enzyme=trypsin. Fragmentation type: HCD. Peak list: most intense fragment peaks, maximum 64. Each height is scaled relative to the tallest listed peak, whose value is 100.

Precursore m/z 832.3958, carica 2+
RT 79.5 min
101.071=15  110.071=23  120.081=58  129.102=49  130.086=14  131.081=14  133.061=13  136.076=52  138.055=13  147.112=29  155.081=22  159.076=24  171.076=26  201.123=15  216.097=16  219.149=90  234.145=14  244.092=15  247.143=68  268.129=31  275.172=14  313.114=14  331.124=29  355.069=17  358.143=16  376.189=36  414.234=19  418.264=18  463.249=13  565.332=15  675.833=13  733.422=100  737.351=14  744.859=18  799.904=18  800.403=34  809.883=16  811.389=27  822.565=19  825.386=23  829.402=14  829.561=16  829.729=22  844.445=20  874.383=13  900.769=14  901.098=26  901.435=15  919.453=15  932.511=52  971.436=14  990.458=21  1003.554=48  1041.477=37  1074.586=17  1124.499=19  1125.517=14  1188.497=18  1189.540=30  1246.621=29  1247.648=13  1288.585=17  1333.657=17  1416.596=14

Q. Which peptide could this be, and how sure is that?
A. SAGDSGDAAAQPAFTGIK
ID confidence: confident, 99%

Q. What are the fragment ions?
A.
101.07: imm(Q)
120.08: imm(F)
129.10: y1-H2O+
130.09: y1-NH3+
131.08: a2+
147.11: y1+
159.08: b2+
216.10: b3+
244.09: internal-AGD
313.11: b4-H2O+
331.12: b4+
418.26: y4+
565.33: y5+
733.42: y7+
844.45: y8-NH3+
932.51: y9+
1003.55: y10+
1074.59: y11+

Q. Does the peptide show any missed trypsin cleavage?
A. None were missed.

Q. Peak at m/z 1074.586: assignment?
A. That's y11+ at m/z 1074.586, in other words the last 11 residues (AAAQPAFTGIK), charge 1+.